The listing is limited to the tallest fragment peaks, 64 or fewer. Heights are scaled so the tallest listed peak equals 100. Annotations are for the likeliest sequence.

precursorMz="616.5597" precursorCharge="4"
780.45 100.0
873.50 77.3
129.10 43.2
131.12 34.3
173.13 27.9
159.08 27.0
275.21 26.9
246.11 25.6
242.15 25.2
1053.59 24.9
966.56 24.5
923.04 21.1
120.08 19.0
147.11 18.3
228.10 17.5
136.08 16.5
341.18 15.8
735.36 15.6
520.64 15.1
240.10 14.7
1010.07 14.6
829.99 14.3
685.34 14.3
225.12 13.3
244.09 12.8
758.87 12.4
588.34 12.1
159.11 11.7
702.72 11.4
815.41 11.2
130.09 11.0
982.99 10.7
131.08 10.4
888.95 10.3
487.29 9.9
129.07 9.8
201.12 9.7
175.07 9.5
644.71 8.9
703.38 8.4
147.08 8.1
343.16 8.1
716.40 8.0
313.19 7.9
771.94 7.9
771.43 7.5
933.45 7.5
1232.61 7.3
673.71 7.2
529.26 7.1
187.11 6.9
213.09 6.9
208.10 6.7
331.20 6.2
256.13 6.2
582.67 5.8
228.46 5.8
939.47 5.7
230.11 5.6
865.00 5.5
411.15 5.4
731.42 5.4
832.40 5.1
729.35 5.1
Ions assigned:
  147.11 y1
  275.21 y2
  487.29 y4
  588.34 y5
  832.40 y7
  933.45 y8
  1232.61 y11
  685.34 y12 2+
  758.87 y13 2+
  815.41 y14 2+
  888.95 y15 2+
  939.47 y16 2+
  982.99 y17 2+
  242.15 b2
  129.10 y1-H2O
  130.09 y1-NH3
  187.11 y3-NH3 2+
  225.12 b2-NH3
  341.18 internal PDK
  120.08 imm. F
Assignment: LQQESTFLFHGNKTEDTPDKK
Est. probability: 0.99
PTMs: none
Error: +0.8 ppm
Intensity explained: 29%
Bonds covered: 14 of 20
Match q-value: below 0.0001
Protein match: Nuclear pore complex protein Nup50 (NUP50, Q9UKX7)
Organism: Homo sapiens
Measured neutral mass: 2462.210 Da
Stretches of unproven order: L1-Q2, Q3-E4, G11-K13, E15-D16, P18-D19

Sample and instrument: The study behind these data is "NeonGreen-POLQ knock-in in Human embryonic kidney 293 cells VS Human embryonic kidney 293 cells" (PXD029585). Sample source (organism): Homo sapiens. Pull-down of endogenously NeonGreen-tagged DNA polymerase theta (Polθ) from nuclear extracts of HEK-293T knock-in cells to identify its binding partners, compared with the same beads incubated in extracts of untagged parental HEK cells. The study addresses how Polθ repairs DNA double-strand breaks in mitosis and interacts with homologous recombination proteins; three independent experiments were analysed. The sample: strain: HEK-293T; material: nuclear extract; extract: mNeonGreen-Trap immunoprecipitation. Enzyme used for proteolysis: trypsin. Which instrument and fragmentation? Orbitrap Exploris 480 and HCD.